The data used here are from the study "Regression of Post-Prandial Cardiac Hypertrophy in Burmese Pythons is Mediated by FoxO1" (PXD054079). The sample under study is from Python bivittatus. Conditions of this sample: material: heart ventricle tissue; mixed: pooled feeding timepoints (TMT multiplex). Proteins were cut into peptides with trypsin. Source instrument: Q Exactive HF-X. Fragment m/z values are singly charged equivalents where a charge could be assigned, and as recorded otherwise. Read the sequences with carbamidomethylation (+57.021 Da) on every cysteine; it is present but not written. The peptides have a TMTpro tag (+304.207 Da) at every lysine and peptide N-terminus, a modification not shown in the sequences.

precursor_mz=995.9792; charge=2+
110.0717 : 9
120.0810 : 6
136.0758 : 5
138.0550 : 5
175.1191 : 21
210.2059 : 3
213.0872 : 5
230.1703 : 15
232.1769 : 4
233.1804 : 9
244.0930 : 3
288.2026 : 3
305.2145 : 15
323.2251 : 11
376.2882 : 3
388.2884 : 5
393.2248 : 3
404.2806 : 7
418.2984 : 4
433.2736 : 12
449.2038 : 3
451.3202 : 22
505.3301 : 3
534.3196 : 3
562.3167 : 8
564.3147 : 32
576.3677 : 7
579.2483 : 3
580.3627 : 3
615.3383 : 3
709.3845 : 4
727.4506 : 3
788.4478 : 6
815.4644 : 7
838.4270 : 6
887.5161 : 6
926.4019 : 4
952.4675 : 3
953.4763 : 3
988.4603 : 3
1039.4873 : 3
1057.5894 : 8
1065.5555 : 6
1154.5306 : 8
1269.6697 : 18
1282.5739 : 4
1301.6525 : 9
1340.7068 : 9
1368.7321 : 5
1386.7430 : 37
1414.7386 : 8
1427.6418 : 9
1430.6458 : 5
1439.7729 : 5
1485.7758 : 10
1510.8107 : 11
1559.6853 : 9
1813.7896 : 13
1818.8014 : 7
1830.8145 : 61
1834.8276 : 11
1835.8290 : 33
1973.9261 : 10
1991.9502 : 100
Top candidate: QEFENLCSDLFER, 0.99
Modified residues: only the fixed ones | Formula: C80[13C]7H132N20[15N]2O29S | Monoisotopic mass: 1989.9427 Da | Mass error: +0.6 ppm | Bonds covered: 8 of 12 | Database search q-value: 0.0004 | Protein: Hypoxia up-regulated protein 1 (HYOU1, A0A9F2RAI7) | Protein positions: 308-320 | Protein's organism: Python bivittatus | Precursor neutral mass: 1989.944 Da | Residues the ladder does not order: C7-D9, L10-E12
Ions assigned: 120.0810 = imm. F; 175.1191 = y1; 305.2145 = cleaved tag; 433.2736 = b1; 534.3196 = a2; 562.3167 = b2; 564.3147 = y4; 709.3845 = b3; 838.4270 = b4; 926.4019 = y7; 952.4675 = b5; 953.4763 = b5 M+1; 1039.4873 = y8; 1065.5555 = b6; 1282.5739 = y10; 1427.6418 = b9